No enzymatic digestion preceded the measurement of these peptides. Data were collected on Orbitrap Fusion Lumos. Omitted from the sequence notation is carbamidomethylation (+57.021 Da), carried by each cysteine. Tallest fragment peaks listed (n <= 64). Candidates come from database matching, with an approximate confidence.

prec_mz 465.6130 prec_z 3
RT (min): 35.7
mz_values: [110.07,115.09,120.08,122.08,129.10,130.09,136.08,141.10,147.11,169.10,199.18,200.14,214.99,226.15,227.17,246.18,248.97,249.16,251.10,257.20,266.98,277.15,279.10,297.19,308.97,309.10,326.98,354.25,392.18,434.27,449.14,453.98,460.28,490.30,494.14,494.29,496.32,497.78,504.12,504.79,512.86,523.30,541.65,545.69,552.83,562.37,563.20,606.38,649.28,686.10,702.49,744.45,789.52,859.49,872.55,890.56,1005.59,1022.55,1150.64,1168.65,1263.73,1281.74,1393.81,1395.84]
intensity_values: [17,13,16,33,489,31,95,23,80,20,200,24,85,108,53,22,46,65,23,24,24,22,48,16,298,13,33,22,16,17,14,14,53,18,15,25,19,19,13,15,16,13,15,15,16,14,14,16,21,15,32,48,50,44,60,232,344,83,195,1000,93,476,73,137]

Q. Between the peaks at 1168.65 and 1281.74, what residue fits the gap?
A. It works out to 113.09, which fits leucine or isoleucine (L/I) (residue mass 113.08).

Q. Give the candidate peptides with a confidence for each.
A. ILYDTSSKKLVK
Confidence: 0.99
Runners-up: none found

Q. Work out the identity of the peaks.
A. 129.10 -> y1-H2O, 130.09 -> y1-NH3, 136.08 -> imm(Y), 147.11 -> y1, 199.18 -> a2, 227.17 -> b2, 246.18 -> y2, 249.16 -> internal LY-CO, 251.10 -> internal YD-CO, 257.20 -> internal KK, 277.15 -> internal LY, 279.10 -> internal YD, 392.18 -> internal LYD, 494.29 -> y9-H2O++, 702.49 -> y6, 789.52 -> y7, 872.55 -> y8-H2O, 890.56 -> y8, 1005.59 -> y9, 1150.64 -> y10-H2O, 1168.65 -> y10, 1263.73 -> y11-H2O, 1281.74 -> y11

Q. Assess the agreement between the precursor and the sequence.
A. The deviation from the calculated m/z of 465.6133 is -0.6 ppm.

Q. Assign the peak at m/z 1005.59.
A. m/z 1005.59 is due to y9, that is, the last 9 residues (DTSSKKLVK), charge 1+.

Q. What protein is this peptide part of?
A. Protein NEDD1 (NEDD1, Q8NHV4), residues 232 to 243.